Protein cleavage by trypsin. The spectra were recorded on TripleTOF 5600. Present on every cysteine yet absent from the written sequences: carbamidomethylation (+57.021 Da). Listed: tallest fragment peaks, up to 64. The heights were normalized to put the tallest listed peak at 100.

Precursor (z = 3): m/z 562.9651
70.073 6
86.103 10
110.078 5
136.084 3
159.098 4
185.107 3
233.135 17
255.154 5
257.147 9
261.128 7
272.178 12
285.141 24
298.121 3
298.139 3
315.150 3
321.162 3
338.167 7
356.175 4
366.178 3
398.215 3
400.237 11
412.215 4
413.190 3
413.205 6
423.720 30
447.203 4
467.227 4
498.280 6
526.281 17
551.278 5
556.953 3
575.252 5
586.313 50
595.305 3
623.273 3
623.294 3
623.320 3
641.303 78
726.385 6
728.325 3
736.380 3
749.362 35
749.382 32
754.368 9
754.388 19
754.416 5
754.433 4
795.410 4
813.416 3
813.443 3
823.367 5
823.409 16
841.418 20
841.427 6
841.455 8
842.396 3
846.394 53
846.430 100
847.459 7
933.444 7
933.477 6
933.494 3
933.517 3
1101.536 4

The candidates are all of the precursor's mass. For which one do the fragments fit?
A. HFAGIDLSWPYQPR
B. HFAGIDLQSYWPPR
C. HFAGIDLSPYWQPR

The answer is C, HFAGIDLSPYWQPR. Matched ions (b and y): 14 for A, 10 for B and 18 for C.

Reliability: 99%
Peaks accounted for:
255.154 → y2-NH3
257.147 → a2
261.128 → PY internal
272.178 → y2
285.141 → b2
315.150 → WQ internal
321.162 → b6 2+
338.167 → b3-H2O
356.175 → b3
400.237 → y3
412.215 → b8-H2O 2+
413.190 → b4
413.205 → DLSP internal
423.720 → y6 2+
447.203 → PYW internal
467.227 → y7 2+
498.280 → a5
526.281 → b5
551.278 → b10 2+
556.953 → p-H2O 3+
586.313 → y4
623.294 → b6-H2O
641.303 → b6
736.380 → b7-H2O
749.382 → y5
754.388 → b7
823.409 → b8-H2O
841.418 → b8
846.430 → y6
933.444 → y7
1101.536 → b10